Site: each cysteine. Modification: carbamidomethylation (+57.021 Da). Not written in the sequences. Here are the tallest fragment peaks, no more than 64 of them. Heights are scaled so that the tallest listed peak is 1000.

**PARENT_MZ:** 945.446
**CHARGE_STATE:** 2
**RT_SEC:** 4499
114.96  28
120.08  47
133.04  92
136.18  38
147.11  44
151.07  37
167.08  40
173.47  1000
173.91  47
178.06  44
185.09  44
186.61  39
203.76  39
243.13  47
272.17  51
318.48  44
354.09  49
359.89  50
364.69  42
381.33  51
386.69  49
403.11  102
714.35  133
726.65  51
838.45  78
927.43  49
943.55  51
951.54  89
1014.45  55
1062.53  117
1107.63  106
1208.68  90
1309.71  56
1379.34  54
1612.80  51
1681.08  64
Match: EMCCTTGVLQTTTLFK (0.90)
Mods: only the fixed ones
Formula: C79H132N20O27S3
Matched intensity: 23%
Bonds covered: 6 of 15
Protein: Aspartyl aminopeptidase (ROHU_036041, A0A498NP43)
Location: 275-290
Measured neutral mass: 1888.877 Da
Fragment annotation: [(120.08, "Imm-F"), (133.04, "Imm-C(cam)"), (147.11, "y1"), (403.11, "b3-18"), (838.45, "y7"), (951.54, "y8"), (1107.63, "y10"), (1208.68, "y11"), (1309.71, "y12")]

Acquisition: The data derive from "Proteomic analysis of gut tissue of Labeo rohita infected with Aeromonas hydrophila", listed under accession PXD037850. Derived from Labeo rohita. Digestion enzyme: trypsin. Instrument used: Orbitrap Fusion. Fragmentation used: HCD.